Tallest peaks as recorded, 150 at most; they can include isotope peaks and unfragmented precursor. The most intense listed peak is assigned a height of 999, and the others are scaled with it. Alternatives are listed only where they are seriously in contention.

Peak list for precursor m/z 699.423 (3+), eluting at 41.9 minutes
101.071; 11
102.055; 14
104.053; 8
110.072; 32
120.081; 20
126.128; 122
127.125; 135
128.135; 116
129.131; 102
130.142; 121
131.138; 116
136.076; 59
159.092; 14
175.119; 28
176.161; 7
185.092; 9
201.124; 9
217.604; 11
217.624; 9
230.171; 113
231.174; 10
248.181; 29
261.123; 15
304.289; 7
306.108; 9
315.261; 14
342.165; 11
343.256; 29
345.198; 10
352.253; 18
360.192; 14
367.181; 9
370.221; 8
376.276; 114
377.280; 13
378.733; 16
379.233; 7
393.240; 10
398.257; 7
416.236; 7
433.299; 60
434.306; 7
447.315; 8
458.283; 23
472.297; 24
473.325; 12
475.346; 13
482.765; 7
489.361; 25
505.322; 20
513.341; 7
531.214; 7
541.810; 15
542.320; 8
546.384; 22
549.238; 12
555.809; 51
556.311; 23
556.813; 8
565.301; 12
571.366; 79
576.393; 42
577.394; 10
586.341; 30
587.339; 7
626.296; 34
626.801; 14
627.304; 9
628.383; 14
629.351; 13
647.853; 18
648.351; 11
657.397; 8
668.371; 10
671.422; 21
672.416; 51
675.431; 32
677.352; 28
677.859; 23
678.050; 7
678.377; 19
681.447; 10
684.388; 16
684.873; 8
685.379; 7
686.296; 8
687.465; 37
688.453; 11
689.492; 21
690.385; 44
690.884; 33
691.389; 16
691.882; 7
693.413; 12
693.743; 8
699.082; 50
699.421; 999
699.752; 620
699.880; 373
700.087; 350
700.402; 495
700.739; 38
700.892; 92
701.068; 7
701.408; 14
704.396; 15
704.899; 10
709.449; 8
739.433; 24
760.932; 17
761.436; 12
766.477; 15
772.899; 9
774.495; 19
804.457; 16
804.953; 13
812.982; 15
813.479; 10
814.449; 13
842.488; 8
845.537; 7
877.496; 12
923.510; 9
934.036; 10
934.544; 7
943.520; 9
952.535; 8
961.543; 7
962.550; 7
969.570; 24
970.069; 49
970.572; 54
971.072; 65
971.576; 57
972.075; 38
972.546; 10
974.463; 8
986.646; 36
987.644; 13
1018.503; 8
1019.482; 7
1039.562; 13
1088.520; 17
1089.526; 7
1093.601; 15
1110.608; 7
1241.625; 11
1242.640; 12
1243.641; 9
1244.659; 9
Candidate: [+229.1629]-LEQRPAGEPSLLSIK[+229.1629]
Reliability: 0.99
Modified residues: a TMT 6/10/11-plex tag on the N-terminus and a TMT 6/10/11-plex tag on K15 | Formula: C88[13C]8H164N22[15N]2O27 | Theoretical neutral mass: 2095.2407 Da | Bond coverage: 9 of 14 | Organism: Rattus norvegicus | Measured neutral mass: 2095.247 Da | Residues the ladder does not order: Q3-R4, P5-E8, P9-S10
Peak labels: 376.276: y1 +K[+229.1629] | 489.361: y2 +I | 576.393: y3 +S | 986.646: y7 | 812.982: y13 2+ | 877.496: y14 2+ +E | 343.256: b1 +[+229.1629]-L | 472.297: b2 +E | 378.733: b4 2+ +QR | 1110.608: b8 | 555.809: b8 2+ | 647.853: b10 2+ +PS | 704.396: b11 2+ +L | 760.932: b12 2+ +L | 804.457: b13 2+ +S | 739.433: b4-NH3 | 370.221: b4-NH3 2+ | 315.261: a1 | 693.413: p-H2O 3+ | 699.421: p 3+ | 101.071: imm. Q | 102.055: imm. E | 230.171: cleaved tag | 126.128: tag reporter | 127.125: tag reporter | 128.135: tag reporter | 129.131: tag reporter | 130.142: tag reporter | 131.138: tag reporter | 231.174: cleaved tag 13C | 377.280: y1 13C | 379.233: b4 2+ 13C | 556.311: b8 2+ 13C | 556.813: b8 2+ 13C2 | 577.394: y3 13C | 648.351: b10 2+ 13C | 693.743: p-H2O 3+ 13C | 699.752: p 3+ 13C | 700.087: p 3+ 13C2 | 704.899: b11 2+ 13C | 761.436: b12 2+ 13C | 804.953: b13 2+ 13C | 813.479: y13 2+ 13C | 987.644: y7 13C

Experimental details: The material is from Rattus norvegicus. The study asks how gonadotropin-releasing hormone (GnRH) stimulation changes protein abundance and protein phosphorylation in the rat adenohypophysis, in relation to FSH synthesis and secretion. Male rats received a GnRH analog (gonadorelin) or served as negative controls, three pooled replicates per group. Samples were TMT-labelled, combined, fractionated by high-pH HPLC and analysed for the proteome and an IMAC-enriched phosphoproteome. Sample details: material: adenohypophysis; multiplexed conditions: negative control and GnRH (gonadorelin) treated. Digestion: trypsin. Spectra were recorded on Q Exactive HF using HCD fragmentation.